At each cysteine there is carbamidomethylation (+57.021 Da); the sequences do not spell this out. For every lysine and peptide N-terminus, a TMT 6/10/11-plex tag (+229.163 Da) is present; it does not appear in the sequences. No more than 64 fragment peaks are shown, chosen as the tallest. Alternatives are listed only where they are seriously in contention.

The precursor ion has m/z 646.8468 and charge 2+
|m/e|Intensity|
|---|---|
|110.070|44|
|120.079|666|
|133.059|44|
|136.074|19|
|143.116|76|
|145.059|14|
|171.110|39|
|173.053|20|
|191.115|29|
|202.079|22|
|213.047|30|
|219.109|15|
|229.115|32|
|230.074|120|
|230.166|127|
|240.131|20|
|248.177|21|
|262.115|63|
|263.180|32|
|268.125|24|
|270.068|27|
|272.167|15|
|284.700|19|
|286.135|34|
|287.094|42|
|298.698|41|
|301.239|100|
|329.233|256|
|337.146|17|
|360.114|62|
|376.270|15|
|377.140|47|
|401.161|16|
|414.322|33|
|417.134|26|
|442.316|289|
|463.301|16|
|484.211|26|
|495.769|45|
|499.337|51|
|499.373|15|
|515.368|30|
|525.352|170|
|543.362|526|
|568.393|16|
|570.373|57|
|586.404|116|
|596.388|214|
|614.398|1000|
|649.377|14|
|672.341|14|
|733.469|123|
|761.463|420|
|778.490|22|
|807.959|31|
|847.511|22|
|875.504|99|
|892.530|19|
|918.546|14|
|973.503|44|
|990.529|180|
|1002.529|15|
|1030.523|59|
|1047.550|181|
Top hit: VITAFNDGLN
Assignment confidence: secure, 99%
Other contenders: none in contention
Elemental formula: C55[13C]4H94N13[15N]O18 | Explained intensity: 87% | Precursor neutral mass: 1291.679 Da | Order taken from the database: none
Fragment assignments:
ion	m/z
b4	614.398
F immonium	120.079
b3	543.362
b5	761.463
b2	442.316
b1	329.233
b4-H2O	596.388
b8	1047.550
b7	990.529
b3-H2O	525.352
intact tag	230.166
a5	733.469
internal ND	230.074
a4	586.404
a1	301.239
b6	875.504
internal GL-CO	143.116
internal FN	262.115
b8-NH3	1030.523
internal FND	377.140
y1	133.059
b7-NH3	973.503
internal NDG	287.094
internal GL	171.110
y3-NH3	286.135
a2	414.322
y2-NH3	229.115
a3	515.368
internal AF-CO	191.115
internal ND-CO	202.079
a6	847.511
internal DG	173.053
y4-NH3	401.161
internal AF	219.109
internal DG-CO	145.059

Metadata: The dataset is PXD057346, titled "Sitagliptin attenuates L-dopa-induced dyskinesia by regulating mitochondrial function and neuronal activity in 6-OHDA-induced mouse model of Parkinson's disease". The material is from Mus musculus. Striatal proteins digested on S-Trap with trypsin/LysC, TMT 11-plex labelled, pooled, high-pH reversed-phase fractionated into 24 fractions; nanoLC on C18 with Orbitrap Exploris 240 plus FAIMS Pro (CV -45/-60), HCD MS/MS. Conditions of this sample: run type: fraction series; material: striatum; mixed conditions: vehicle + L-dopa and sitagliptin + L-dopa; fraction: fraction 01. Proteins were proteolysed with trypsin. Run on Orbitrap Exploris 240, fragmented with HCD.